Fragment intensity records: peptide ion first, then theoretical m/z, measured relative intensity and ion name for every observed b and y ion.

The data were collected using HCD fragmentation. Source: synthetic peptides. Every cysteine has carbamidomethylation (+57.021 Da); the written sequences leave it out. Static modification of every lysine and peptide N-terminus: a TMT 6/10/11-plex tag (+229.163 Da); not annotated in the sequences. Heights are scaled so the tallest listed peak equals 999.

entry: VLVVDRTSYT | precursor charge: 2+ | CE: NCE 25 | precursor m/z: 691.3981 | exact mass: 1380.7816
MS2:
120.066|30 "y1"
283.129|80 "y2"
329.239|450 "b1"
442.323|230 "b2"
456.297|120 "b6^2"
506.821|40 "b7^2"
541.391|160 "b3"
550.337|80 "b8^2"
627.310|360 "y5"
631.869|999 "b9^2"
640.460|80 "b4"
742.337|40 "y6"
755.486|290 "b5"
841.405|70 "y7"
940.473|90 "y8"
1053.557|210 "y9"
END

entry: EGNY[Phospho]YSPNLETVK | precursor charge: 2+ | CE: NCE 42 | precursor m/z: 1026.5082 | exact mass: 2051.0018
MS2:
359.213|440 "b1"
376.276|999 "y1"
416.234|210 "b2"
475.344|290 "y2"
530.277|490 "b3"
576.392|330 "y3"
705.434|140 "y4"
773.307|280 "b4"
818.518|90 "y5"
932.561|40 "y6"
936.370|170 "b5"
1023.402|120 "b6"
1029.614|210 "y7"
1116.646|50 "y8"
1234.498|60 "b8"
END

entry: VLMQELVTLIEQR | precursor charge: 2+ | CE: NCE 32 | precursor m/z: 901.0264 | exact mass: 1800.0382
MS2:
175.119|400 "y1"
303.178|799 "y2"
329.239|999 "b1"
442.323|599 "b2"
573.363|400 "b3"
701.422|400 "b4"
759.436|200 "y6"
830.464|599 "b5"
943.548|400 "b6"
971.588|400 "y8"
1042.617|400 "b7"
1100.631|200 "y9"
1143.665|200 "b8"
1228.690|400 "y10"
1359.730|400 "y11"
1472.814|599 "y12"
END

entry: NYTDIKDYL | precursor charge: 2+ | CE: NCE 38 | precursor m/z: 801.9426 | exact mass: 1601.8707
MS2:
344.213|390 "b1"
507.276|220 "b2"
597.350|130 "b6^2"
608.324|130 "b3"
654.864|999 "b7^2"
723.351|719 "b4"
736.395|130 "b8^2"
767.450|280 "y4"
836.435|170 "b5"
880.534|330 "y5"
995.561|90 "y6"
1096.609|120 "y7"
1259.672|110 "y8"
END

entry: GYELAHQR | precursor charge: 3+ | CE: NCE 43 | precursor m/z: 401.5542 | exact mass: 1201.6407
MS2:
175.119|609 "y1"
220.622|230 "y3^2"
256.140|30 "y4^2"
287.192|819 "b1"
303.178|490 "y2"
440.236|360 "y3"
450.255|999 "b2"
511.274|330 "y4"
579.298|939 "b3"
624.358|60 "y5"
692.382|130 "b4"
763.419|30 "b5"
END

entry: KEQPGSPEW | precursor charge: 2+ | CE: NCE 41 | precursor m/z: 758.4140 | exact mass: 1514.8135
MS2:
205.097|170 "y1"
334.140|91 "y2"
431.193|397 "y3"
471.295|272 "b4^2"
499.805|999 "b5^2"
518.225|45 "y4"
543.321|602 "b6^2"
587.428|613 "b1"
591.848|57 "b7^2"
656.369|102 "b8^2"
672.299|91 "y6"
716.471|727 "b2"
844.529|727 "b3"
941.582|68 "b4"
998.604|204 "b5"
1085.635|136 "b6"
1311.731|11 "b8"
END

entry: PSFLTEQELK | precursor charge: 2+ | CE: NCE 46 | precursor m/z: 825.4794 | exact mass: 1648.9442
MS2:
327.223|50 "b1"
376.276|819 "y1"
414.255|939 "b2"
489.360|470 "y2"
561.323|999 "b3"
618.402|210 "y3"
674.407|659 "b4"
746.461|210 "y4"
775.455|400 "b5"
875.504|170 "y5"
904.498|350 "b6"
976.551|160 "y6"
1032.556|280 "b7"
1089.635|60 "y7"
1161.599|150 "b8"
END

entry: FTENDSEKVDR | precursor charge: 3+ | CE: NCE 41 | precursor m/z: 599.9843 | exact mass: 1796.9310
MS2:
175.119|999 "y1"
290.146|70 "y2"
373.740|110 "y4^2"
377.239|220 "b1"
389.214|50 "y3"
438.261|20 "y5^2"
478.286|170 "b2"
481.777|549 "y6^2"
539.291|50 "y7^2"
596.312|90 "y8^2"
607.329|240 "b3"
660.833|30 "y9^2"
705.369|110 "b8^2"
711.357|110 "y10^2"
721.372|120 "b4"
746.472|30 "y4"
754.904|20 "b9^2"
812.417|210 "b10^2"
836.399|400 "b5"
923.431|70 "b6"
962.547|50 "y6"
1052.473|90 "b7"
1077.574|10 "y7"
1191.617|30 "y8"
1320.659|20 "y9"
1421.707|30 "y10"
END

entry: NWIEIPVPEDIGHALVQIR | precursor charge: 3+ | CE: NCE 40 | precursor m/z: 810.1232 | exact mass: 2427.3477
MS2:
175.119|100 "y1"
288.203|30 "y2"
344.213|110 "b1"
416.262|40 "y3"
418.759|40 "y7^2"
447.269|20 "y8^2"
503.811|10 "y9^2"
515.330|60 "y4"
530.292|290 "b2"
625.846|10 "y11^2"
628.414|120 "y5"
643.377|220 "b3"
674.373|70 "y12^2"
699.451|200 "y6"
772.419|999 "b4"
836.510|100 "y7"
885.503|420 "b5"
893.532|220 "y8"
982.556|40 "b6"
1006.616|160 "y9"
1081.624|60 "b7"
1121.643|80 "y10"
1250.685|50 "y11"
1347.738|340 "y12"
1446.806|20 "y13"
1543.859|50 "y14"
END

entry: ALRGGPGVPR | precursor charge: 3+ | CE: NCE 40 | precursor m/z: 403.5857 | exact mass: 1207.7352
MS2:
175.119|999 "y1"
263.161|170 "y5^2"
272.172|529 "y2"
285.700|100 "b3^2"
301.207|639 "b1"
342.721|100 "b5^2"
371.240|110 "y3"
391.248|70 "b6^2"
398.233|40 "y8^2"
414.291|340 "b2"
419.758|480 "b7^2"
428.262|629 "y4"
454.775|80 "y9^2"
469.293|30 "b8^2"
525.314|300 "y5"
582.336|140 "y6"
639.357|450 "y7"
838.510|120 "b7"
END

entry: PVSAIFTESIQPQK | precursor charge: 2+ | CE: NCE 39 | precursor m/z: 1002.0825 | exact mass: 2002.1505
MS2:
327.223|30 "b1"
376.276|390 "y1"
426.291|280 "b2"
504.334|70 "y2"
513.323|300 "b3"
584.361|500 "b4"
601.387|999 "y3"
697.445|370 "b5"
729.446|120 "y4"
842.530|30 "y5"
844.513|160 "b6"
929.562|60 "y6"
945.561|70 "b7"
1058.604|30 "y7"
1074.603|90 "b8"
1159.652|30 "y8"
1161.635|100 "b9"
1274.719|20 "b10"
1306.720|40 "y9"
1402.778|60 "b11"
1419.804|10 "y10"
END

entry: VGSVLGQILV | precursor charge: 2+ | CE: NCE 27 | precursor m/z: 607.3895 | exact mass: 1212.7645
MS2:
231.170|320 "y2"
344.254|20 "y3"
473.292|20 "b3"
572.361|280 "b4"
685.445|350 "b5"
742.466|70 "b6"
870.525|999 "b7"
983.609|420 "b8"
1096.693|10 "b9"
END

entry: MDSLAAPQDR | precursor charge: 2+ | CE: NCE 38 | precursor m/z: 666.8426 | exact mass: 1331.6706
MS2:
175.119|999 "y1"
290.146|60 "y2"
361.211|170 "b1"
418.204|10 "y3"
476.238|470 "b2"
515.257|210 "y4"
563.270|220 "b3"
586.294|100 "y5"
657.331|110 "y6"
676.354|300 "b4"
747.391|480 "b5"
770.416|50 "y7"
818.428|340 "b6"
857.448|340 "y8"
972.474|100 "y9"
1043.539|10 "b8"
1158.566|70 "b9"
END

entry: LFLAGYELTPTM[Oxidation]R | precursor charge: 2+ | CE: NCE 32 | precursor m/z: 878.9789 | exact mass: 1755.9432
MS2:
175.119|270 "y1"
322.154|20 "y2"
343.254|999 "b1"
490.323|799 "b2"
520.255|150 "y4"
603.407|719 "b3"
621.302|70 "y5"
674.444|559 "b4"
731.465|250 "b5"
734.387|110 "y6"
863.429|70 "y7"
894.529|240 "b6"
1023.571|470 "b7"
1026.492|40 "y8"
1083.514|170 "y9"
1136.655|270 "b8"
1154.551|160 "y10"
1237.703|460 "b9"
1267.635|120 "y11"
1414.703|180 "y12"
1435.803|30 "b11"
1582.839|20 "b12"
END